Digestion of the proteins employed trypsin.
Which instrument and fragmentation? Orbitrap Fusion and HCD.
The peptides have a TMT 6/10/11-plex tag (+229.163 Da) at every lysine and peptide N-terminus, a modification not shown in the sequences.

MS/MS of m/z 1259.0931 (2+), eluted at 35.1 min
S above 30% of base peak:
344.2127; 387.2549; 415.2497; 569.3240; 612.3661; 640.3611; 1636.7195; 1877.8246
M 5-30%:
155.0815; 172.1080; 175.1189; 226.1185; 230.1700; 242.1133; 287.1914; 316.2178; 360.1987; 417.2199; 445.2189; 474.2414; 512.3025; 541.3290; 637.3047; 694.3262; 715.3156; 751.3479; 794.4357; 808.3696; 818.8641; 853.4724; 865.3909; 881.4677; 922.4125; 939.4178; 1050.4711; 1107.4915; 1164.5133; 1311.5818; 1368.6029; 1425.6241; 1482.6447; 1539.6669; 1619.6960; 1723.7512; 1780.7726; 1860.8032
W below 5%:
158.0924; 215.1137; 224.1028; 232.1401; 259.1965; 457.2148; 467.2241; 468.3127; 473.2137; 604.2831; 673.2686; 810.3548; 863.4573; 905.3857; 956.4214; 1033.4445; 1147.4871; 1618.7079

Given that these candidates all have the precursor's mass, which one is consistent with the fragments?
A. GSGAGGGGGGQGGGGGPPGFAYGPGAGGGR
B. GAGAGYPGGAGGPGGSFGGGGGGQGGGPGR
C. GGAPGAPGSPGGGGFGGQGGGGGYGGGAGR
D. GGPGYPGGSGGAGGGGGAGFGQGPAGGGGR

Answer: C

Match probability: 0.99
Matched peaks:
ion	m/z
PG internal	155.0815
y_1-NH3	158.0924
y_1	175.1189
y_2-NH3	215.1137
PGS-H2O internal	224.1028
GAP internal	226.1185
tag ion	230.1700
y_2	232.1401
PGS internal	242.1133
a_1	259.1965
b_1	287.1914
a_2	316.2178
b_2	344.2127
y_4	360.1987
a_3	387.2549
b_3	415.2497
y_5	417.2199
y_6-NH3	457.2148
PGAPGS internal	467.2241
PGGGGF internal	473.2137
y_6	474.2414
b_4	512.3025
a_5	541.3290
b_5	569.3240
a_6	612.3661
y_7	637.3047
b_6	640.3611
y_8	694.3262
y_9	751.3479
b_8	794.4357
y_10	808.3696
y_21-NH3++	810.3548
y_21++	818.8641
a_9	853.4724
b_9-H2O	863.4573
y_11	865.3909
b_9	881.4677
y_12-NH3	905.3857
y_12	922.4125
y_24++	939.4178
y_13-NH3	1033.4445
y_13	1050.4711
y_14	1107.4915
y_15-NH3	1147.4871
y_15	1164.5133
y_16	1311.5818
y_17	1368.6029
y_18	1425.6241
y_19	1482.6447
y_20	1539.6669
y_21-NH3	1619.6960
y_21	1636.7195
y_22	1723.7512
y_23	1780.7726
y_24-NH3	1860.8032
y_24	1877.8246